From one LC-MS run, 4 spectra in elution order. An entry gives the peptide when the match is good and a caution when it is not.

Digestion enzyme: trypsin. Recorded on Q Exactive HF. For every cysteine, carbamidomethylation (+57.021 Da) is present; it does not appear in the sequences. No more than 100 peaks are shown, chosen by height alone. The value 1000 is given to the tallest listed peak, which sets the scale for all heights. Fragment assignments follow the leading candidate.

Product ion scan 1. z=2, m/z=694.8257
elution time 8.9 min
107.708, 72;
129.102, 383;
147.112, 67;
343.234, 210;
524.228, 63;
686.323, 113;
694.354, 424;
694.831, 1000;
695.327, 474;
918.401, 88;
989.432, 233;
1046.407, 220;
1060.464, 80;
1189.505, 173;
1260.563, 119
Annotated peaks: no assignments
Putative peptide: no reliable match

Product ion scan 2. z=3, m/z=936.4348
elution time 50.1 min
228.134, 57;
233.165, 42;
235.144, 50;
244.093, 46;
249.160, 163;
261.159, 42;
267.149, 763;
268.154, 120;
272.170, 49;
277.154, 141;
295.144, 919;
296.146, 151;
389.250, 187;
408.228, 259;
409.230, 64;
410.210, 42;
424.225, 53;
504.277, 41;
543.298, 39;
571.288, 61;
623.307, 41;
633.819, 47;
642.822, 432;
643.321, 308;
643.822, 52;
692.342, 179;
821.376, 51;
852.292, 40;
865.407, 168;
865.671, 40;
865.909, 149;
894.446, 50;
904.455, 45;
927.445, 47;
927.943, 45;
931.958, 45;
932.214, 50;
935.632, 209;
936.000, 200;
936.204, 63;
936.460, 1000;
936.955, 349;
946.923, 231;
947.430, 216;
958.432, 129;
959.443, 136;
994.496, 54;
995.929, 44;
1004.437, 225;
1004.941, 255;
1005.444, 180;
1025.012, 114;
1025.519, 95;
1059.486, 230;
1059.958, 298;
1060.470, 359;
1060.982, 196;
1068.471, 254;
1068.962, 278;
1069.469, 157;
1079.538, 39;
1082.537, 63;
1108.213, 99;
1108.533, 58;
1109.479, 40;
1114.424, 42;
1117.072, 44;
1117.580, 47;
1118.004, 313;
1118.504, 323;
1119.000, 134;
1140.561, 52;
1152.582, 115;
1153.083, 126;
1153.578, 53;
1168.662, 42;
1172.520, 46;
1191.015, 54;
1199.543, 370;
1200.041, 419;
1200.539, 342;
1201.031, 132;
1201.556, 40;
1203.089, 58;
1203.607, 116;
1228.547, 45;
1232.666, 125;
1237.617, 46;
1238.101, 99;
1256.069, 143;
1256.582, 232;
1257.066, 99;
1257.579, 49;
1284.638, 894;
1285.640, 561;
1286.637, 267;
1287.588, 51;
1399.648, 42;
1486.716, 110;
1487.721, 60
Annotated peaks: 228.134 [int VQ] | 233.165 [int FI-CO] | 244.093 [int QD] | 249.160 [int IY-CO] | 261.159 [int FI] | 267.149 [a2] | 268.154 [a2 13C] | 277.154 [int IY] | 295.144 [b2] | 296.146 [b2 13C] | 389.250 [y3] | 408.228 [b3] | 409.230 [b3 13C] | 424.225 [int FIY] | 504.277 [y4] | 543.298 [a4] | 571.288 [b4] | 633.819 [y11-H2O++] | 642.822 [y11++] | 643.321 [y11++ 13C] | 643.822 [y11++ 13C2] | 692.342 [y6] | 821.376 [y7] | 865.407 [y15++] | 865.909 [y15++ 13C] | 946.923 [y16++] | 947.430 [y16++ 13C] | 958.432 [y8] | 959.443 [y8 13C] | 995.929 [y17-NH3++] | 1004.437 [y17++] | 1004.941 [y17++ 13C] | 1005.444 [y17++ 13C2] | 1059.486 [y9] | 1059.958 [y18-NH3++] | 1068.471 [y18++] | 1109.479 [y19-NH3++] | 1118.004 [y19++] | 1118.504 [y19++ 13C] | 1119.000 [y19++ 13C2] | 1172.520 [b9-H2O] | 1191.015 [y20-NH3++] | 1199.543 [y20++] | 1200.041 [y20++ 13C] | 1200.539 [y20++ 13C2] | 1201.031 [y20++ 13C3] | 1256.069 [y21++] | 1284.638 [y11] | 1285.640 [y11 13C] | 1286.637 [y11 13C2] | 1399.648 [y12] | 1486.716 [y13] | 1487.721 [y13 13C]
Putative peptide: FFIYVQDYNESDPKTHEGMDLTR via the M+2 peak [99%]
Cleavages seen: 16 of 22

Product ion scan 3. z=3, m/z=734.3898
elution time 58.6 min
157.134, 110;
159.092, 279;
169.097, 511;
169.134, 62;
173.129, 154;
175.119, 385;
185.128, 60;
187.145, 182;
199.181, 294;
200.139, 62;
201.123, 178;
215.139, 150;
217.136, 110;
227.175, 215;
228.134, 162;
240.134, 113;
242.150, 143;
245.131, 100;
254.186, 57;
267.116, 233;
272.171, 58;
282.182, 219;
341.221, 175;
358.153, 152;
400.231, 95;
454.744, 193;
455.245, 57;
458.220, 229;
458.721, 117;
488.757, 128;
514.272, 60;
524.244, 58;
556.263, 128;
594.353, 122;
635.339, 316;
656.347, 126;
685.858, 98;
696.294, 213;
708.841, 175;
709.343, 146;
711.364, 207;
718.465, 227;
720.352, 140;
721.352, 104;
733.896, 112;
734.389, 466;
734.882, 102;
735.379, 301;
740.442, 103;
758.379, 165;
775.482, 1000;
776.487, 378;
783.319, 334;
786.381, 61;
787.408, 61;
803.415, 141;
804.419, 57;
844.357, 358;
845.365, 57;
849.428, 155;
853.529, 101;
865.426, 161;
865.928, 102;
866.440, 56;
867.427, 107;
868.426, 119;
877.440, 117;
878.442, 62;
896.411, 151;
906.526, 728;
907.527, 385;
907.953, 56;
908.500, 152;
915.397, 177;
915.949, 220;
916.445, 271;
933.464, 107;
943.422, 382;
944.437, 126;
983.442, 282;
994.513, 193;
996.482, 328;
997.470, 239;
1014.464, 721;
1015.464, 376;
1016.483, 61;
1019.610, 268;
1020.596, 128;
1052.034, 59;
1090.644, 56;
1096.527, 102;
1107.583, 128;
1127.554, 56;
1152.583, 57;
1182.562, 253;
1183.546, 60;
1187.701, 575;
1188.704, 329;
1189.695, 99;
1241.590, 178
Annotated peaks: no assignments
Putative peptide: none found

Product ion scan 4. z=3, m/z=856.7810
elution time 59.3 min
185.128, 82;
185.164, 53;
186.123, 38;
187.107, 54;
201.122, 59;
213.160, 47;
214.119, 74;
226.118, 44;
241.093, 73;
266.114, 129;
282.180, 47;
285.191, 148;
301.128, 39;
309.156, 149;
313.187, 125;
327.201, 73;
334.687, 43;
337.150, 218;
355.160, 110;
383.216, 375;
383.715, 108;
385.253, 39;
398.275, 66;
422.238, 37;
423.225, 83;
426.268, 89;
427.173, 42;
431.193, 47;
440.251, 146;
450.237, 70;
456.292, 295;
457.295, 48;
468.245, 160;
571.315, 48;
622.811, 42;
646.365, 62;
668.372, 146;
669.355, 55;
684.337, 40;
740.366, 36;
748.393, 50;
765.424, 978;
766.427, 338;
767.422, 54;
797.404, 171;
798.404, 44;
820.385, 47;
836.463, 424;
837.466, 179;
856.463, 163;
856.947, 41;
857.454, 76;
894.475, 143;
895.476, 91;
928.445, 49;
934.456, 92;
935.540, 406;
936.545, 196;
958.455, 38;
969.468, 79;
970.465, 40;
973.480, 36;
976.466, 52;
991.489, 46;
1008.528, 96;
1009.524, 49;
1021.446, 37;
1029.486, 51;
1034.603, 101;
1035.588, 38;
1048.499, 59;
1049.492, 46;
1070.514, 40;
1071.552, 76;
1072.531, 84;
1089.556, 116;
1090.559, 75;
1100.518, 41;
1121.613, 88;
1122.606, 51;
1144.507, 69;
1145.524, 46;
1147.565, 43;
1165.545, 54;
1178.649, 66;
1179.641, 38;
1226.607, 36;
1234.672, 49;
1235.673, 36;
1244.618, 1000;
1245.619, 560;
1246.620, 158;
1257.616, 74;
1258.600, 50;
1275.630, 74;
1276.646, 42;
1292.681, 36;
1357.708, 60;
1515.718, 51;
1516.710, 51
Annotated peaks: 185.164 [int VI-CO] | 186.123 [a3] | 187.107 [int SV] | 213.160 [int VI] | 214.119 [b3] | 282.180 [int APL] | 285.191 [a4] | 301.128 [int WN] | 313.187 [b4] | 327.201 [int GGVI] | 334.687 [y6++] | 383.216 [y7++] | 383.715 [y7++ 13C] | 385.253 [y3] | 398.275 [a5] | 426.268 [b5] | 456.292 [y4] | 457.295 [y4 13C] | 571.315 [y5] | 646.365 [b7] | 668.372 [y6] | 748.393 [y7-NH3] | 765.424 [y7] | 766.427 [y7 13C] | 836.463 [y8] | 837.466 [y8 13C] | 935.540 [y9] | 936.545 [y9 13C] | 958.455 [b10-H2O] | 976.466 [b10] | 1034.603 [y10] | 1071.552 [y20++] | 1072.531 [b11-NH3] | 1089.556 [b11] | 1090.559 [b11 13C] | 1121.613 [y11] | 1178.649 [y12] | 1257.616 [b12-H2O] | 1258.600 [b12-NH3] | 1275.630 [b12] | 1292.681 [y13] | 1515.718 [b15-H2O] | 1516.710 [b15-H2O 13C]
Putative peptide: VGGVIGYDNTLWNGSVVAPPDAPLR via the M+1 peak [99%]
Cleavages seen: 17 of 24